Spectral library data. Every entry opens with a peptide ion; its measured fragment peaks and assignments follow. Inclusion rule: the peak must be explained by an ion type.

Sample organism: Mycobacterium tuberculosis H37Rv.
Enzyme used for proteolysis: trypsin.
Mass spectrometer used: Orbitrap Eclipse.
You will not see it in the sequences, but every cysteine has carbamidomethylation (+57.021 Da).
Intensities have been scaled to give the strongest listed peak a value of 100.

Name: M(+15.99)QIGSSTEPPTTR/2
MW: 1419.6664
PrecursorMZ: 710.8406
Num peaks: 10
175.119 25 y1
259.075 12 b2-NH3
276.102 31 b2
389.186 25 b3
571.326 100 y5
700.366 10 y6
888.437 11 y8
975.469 9 y9
1032.497 71 y10
1145.583 43 y11
Match confidence: confident, 99%

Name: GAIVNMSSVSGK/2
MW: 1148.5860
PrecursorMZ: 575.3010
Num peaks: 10
129.102 29 y1-H2O
147.113 33 y1
242.150 58 b3
291.167 45 y3
564.300 45 y6
695.343 48 y7
792.367 22 y8-NH3
809.388 89 y8
859.446 100 b9
908.453 60 y9
Match confidence: confident, 99%

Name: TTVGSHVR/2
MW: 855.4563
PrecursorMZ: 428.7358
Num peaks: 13
110.071 9 imm(H)
175.107 23 a2
175.120 17 y1
185.092 19 b2-H2O
203.102 15 b2
241.131 6 y4-NH3²⁺
278.154 11 y5²⁺
327.689 18 y6²⁺
381.189 9 int(VGSH)
498.277 21 y4
555.301 100 y5
654.369 82 y6
755.417 10 y7
Match confidence: confident, 99%

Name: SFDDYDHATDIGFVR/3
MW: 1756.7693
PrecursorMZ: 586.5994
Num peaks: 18
110.071 8 imm(H)
120.081 29 imm(F)
136.075 36 imm(Y)
175.118 28 y1
207.113 100 a2
235.107 10 b2
274.188 7 y2
478.277 18 y4
508.270 25 y9²⁺
557.277 8 y10-NH3²⁺
591.363 27 y5
704.828 23 y12²⁺
706.390 10 y6
753.335 13 y13-H2O²⁺
762.342 54 y13²⁺
807.432 34 y7
878.474 33 y8
1015.542 10 y9
Match confidence: confident, 99%